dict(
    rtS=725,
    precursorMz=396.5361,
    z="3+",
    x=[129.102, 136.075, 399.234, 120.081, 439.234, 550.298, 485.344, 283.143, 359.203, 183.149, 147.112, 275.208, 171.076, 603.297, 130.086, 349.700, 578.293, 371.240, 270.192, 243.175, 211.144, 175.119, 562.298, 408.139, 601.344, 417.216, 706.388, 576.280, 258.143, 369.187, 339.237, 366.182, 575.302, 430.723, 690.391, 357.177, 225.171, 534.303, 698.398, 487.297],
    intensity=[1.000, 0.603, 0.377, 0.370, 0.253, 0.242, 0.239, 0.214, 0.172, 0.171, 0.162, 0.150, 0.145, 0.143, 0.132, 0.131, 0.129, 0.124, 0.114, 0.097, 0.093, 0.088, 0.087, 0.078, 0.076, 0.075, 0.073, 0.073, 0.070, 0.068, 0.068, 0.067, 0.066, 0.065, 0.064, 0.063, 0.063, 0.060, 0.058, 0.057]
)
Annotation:
120.081: imm(F)
129.102: y1-H2O
130.086: y1-NH3
136.075: imm(Y)
147.112: y1
258.143: y2-NH3
283.143: a2
369.187: int(PDR)
430.723: y7-NH3^2
439.234: y7^2
603.297: int(PDRPH)
Candidate: FYPDRPHQK [90%]
Molecular formula: C55H78N16O14; Monoisotopic mass: 1186.5883 Da; Error: -1.6 ppm; Share of listed intensity explained: 48%; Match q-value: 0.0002; Organism: Homo sapiens

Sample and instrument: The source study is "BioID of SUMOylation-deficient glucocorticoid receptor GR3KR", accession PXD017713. The sample derives from Homo sapiens. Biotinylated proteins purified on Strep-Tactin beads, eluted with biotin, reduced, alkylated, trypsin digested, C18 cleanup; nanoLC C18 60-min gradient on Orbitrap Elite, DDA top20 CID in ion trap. Sample details: strain: Flp-In 293 T-REx; material: cells; genotype: BirA*-GR3KR SUMOylation-deficient glucocorticoid receptor (K277,293,703R), tetracycline-inducible; treatment: vehicle (ethanol); time: 6 h; extract: Strep-Tactin biotin pull-down. The proteins were cleaved with trypsin. Setup: LTQ Orbitrap Elite, HCD.